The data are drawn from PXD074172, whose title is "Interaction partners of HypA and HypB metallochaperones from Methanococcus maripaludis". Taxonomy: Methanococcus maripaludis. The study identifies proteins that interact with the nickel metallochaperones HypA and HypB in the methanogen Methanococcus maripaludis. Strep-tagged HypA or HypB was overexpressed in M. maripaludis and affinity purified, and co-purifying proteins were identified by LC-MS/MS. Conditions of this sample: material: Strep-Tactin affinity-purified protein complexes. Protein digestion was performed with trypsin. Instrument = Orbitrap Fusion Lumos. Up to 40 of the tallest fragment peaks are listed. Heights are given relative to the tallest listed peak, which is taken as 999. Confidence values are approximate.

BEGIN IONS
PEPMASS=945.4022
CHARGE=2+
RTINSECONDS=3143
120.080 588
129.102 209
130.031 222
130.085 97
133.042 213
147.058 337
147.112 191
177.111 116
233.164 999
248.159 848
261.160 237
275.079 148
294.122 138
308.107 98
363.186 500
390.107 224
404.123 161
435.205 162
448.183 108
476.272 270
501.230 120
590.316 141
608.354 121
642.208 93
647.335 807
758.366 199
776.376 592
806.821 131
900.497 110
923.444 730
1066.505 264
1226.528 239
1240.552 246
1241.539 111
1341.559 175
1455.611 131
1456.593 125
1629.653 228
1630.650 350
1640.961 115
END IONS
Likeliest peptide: no confident match
Neutral mass: 1888.790 Da